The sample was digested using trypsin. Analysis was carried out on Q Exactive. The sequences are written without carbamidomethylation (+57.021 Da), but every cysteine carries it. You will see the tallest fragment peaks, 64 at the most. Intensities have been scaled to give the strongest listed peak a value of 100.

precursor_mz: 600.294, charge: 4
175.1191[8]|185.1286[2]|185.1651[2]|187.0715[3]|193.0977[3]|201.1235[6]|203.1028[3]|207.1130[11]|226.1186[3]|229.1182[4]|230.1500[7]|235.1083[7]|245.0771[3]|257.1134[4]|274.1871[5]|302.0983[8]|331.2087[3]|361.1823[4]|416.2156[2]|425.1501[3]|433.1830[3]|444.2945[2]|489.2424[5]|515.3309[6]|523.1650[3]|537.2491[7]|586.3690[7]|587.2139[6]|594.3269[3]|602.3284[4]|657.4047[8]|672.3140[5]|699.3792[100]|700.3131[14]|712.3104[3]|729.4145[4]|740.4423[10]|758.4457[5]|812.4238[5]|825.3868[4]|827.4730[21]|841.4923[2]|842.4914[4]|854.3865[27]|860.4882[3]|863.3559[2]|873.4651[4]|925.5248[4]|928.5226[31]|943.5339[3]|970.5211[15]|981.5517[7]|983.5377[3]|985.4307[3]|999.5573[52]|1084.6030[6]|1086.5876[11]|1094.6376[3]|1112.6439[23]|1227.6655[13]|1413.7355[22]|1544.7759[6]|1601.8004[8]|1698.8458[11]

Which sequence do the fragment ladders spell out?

The precursor appears at m/z 600.294 with charge 4+; its neutral mass is 2397.147 Da.

The y series goes from the C-terminus, and its starting value is water plus a proton (19.018):
y1 175.1191: +156.1013 = R
y 361.1823: +186.0632 = a gap that fits W, or A + D, or E + G (order open)
y 489.2424: +128.0601 = Q
y 602.3284: +113.0860 = L/I
y 699.3792: +97.0508 = P
y 827.4730: +128.0938 = K
y 928.5226: +101.0496 = T
y 999.5573: +71.0347 = A
y 1112.6439: +113.0866 = L/I
y 1227.6655: +115.0216 = D
y 1413.7355: +186.0700 = a gap that fits W, or A + D, or E + G (order open)
y 1544.7759: +131.0404 = M
y 1601.8004: +57.0245 = G
y 1698.8458: +97.0454 = P
Whole peptide (MH+) minus the last y ion: 699.31 = a stretch of undetermined residues

From the N-terminus, the b series, with one proton (1.007) as its origin:
b 537.2491: +536.2418 = a stretch of undetermined residues
b 700.3131: +163.0640 = Y
b 854.3865: +154.0734 = a gap that fits G + P (order open)
b 985.4307: +131.0442 = M

Result: <536.2418>YPGM<186.0700>DLATKPLQ<186.0632>R, incomplete where a mass is shown. Each L may be isoleucine.

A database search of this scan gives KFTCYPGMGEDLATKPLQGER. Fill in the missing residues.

KFTC(+57.02) accounts for the 536.2418 gap (calc. 536.242).
GE accounts for the 186.0700 gap (calc. 186.064).
GE accounts for the 186.0632 gap (calc. 186.064).
Whole peptide: calculated 2397.146 Da, measured 2397.147.

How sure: very strong
Marked peaks: 175.12 [y1 +R] | 361.18 [y3 +GE] | 489.24 [y4 +Q] | 602.33 [y5 +L] | 699.38 [y6 +P] | 827.47 [y7 +K] | 928.52 [y8 +T] | 999.56 [y9 +A] | 1112.64 [y10 +L] | 1227.67 [y11 +D] | 1413.74 [y13 +GE] | 1544.78 [y14 +M] | 1601.80 [y15 +G] | 1698.85 [y16 +P] | 537.25 [b4] | 700.31 [b5 +Y] | 854.39 [b7 +PG] | 985.43 [b8 +M] | 981.55 [y9-H2O] | 1094.64 [y10-H2O] | 672.31 [a5] | 185.13 [internal-LA] | 187.07 [internal-GE] | 201.12 [internal-DL-CO] | 229.12 [internal-DL] | 230.15 [internal-TK] | 245.08 [internal-ED] | 302.10 [internal-GED] | 425.15 [internal-TCY] | 587.21 [internal-PGMGED]